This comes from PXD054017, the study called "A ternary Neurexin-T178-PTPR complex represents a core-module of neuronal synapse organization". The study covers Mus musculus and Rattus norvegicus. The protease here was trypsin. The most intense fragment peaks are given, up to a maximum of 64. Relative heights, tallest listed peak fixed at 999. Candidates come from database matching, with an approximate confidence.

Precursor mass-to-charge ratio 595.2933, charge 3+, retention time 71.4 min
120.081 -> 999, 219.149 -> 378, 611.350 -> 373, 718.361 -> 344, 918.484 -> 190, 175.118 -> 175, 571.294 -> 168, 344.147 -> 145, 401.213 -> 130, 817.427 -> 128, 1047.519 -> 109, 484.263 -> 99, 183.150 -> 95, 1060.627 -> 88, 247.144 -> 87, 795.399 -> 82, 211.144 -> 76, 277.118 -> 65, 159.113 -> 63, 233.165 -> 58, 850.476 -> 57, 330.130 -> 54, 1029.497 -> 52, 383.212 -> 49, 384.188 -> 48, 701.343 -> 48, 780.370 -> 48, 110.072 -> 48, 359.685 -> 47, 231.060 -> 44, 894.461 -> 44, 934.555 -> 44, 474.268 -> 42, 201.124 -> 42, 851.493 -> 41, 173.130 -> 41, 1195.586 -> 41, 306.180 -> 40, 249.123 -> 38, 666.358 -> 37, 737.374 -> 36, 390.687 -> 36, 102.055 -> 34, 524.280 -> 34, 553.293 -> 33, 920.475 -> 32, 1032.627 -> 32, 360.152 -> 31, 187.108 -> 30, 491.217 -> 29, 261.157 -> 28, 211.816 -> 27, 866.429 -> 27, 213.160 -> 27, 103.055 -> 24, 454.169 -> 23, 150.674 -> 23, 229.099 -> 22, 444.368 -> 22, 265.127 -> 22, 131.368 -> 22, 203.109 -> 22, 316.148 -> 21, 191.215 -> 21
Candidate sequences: {"FVDDLFETVFSTAHR": "99%"}
Mods: none; Formula: C82H118N20O25; Monoisotopic mass: 1782.8577 Da; Mass error: +0.2 ppm; Bond coverage: 9 of 14; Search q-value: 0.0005; Measured neutral mass: 1782.858 Da; Stretches of unproven order: F1-V2, D3-F6, A13-H14
Assigned peaks:
120.081 -> 999 (imm. F), 219.149 -> 378 (a2), 611.350 -> 373 (n/a), 718.361 -> 344 (y6), 918.484 -> 190 (y8), 175.118 -> 175 (y1), 571.294 -> 168 (y5), 344.147 -> 145 (internal DDL), 401.213 -> 130 (n/a), 817.427 -> 128 (y7), 1047.519 -> 109 (y9), 484.263 -> 99 (y4), 183.150 -> 95 (n/a), 1060.627 -> 88 (n/a), 247.144 -> 87 (b2), 795.399 -> 82 (n/a), 211.144 -> 76 (n/a), 277.118 -> 65 (internal FE), 159.113 -> 63 (n/a), 233.165 -> 58 (internal LF-CO), 850.476 -> 57 (n/a), 330.130 -> 54 (internal VDD), 1029.497 -> 52 (n/a), 383.212 -> 49 (y3), 384.188 -> 48 (n/a), 701.343 -> 48 (y6-NH3), 780.370 -> 48 (n/a), 110.072 -> 48 (imm. H), 359.685 -> 47 (y6++), 231.060 -> 44 (internal DD), 894.461 -> 44 (n/a), 934.555 -> 44 (n/a), 474.268 -> 42 (n/a), 201.124 -> 42 (internal TV), 851.493 -> 41 (n/a), 173.130 -> 41 (internal TV-CO), 1195.586 -> 41 (n/a), 306.180 -> 40 (n/a), 249.123 -> 38 (internal FE-CO), 666.358 -> 37 (n/a), 737.374 -> 36 (n/a), 390.687 -> 36 (n/a), 102.055 -> 34 (imm. E), 524.280 -> 34 (n/a), 553.293 -> 33 (n/a), 920.475 -> 32 (n/a), 1032.627 -> 32 (n/a), 360.152 -> 31 (n/a), 187.108 -> 30 (n/a), 491.217 -> 29 (n/a), 261.157 -> 28 (internal LF), 211.816 -> 27 (n/a), 866.429 -> 27 (n/a), 213.160 -> 27 (n/a), 103.055 -> 24 (n/a), 454.169 -> 23 (n/a), 150.674 -> 23 (n/a), 229.099 -> 22 (n/a), 444.368 -> 22 (n/a), 265.127 -> 22 (n/a), 131.368 -> 22 (n/a), 203.109 -> 22 (n/a), 316.148 -> 21 (n/a), 191.215 -> 21 (n/a)